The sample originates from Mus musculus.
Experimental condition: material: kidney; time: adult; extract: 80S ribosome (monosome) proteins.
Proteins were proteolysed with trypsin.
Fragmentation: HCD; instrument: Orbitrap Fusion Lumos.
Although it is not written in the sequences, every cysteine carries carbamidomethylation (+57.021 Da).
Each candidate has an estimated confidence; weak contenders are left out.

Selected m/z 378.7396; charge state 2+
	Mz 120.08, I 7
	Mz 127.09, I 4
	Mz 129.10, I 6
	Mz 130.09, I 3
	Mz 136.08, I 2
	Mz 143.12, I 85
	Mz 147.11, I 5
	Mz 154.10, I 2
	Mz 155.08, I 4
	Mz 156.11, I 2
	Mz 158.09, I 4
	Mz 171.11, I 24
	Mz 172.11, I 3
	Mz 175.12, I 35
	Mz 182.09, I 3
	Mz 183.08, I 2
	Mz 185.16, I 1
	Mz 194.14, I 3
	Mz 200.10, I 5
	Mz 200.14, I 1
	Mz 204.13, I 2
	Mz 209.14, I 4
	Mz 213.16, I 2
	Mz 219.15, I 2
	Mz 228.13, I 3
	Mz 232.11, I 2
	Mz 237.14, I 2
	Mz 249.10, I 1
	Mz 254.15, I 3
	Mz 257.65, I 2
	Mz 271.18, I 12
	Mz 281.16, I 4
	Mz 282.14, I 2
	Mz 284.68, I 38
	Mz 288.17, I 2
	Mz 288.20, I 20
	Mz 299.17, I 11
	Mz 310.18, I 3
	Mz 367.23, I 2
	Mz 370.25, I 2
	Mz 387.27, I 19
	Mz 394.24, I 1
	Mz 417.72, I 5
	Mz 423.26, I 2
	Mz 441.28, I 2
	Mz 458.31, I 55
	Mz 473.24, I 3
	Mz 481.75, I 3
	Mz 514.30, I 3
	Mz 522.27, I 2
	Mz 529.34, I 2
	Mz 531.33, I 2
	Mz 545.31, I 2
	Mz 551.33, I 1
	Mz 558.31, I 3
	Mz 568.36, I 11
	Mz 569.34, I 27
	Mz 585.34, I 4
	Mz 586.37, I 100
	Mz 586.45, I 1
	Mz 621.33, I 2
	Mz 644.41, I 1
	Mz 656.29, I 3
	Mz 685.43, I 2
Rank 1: AVQAVLR (prob. 0.90)
Modified residues: none | Neutral mass: 755.465 Da | Stretches of unproven order: none
Ion assignments:
143.12,a2
158.09,y1-NH3
171.11,b2
172.11,int QA-CO
175.12,y1
185.16,int VL-CO
200.10,int QA
200.14,int VQ-CO
213.16,int VL
228.13,int VQ
271.18,a3
281.16,b3-H2O
282.14,b3-NH3
288.20,y2
299.17,b3
387.27,y3
441.28,y4-NH3
458.31,y4
569.34,y5-NH3
586.37,y5
685.43,y6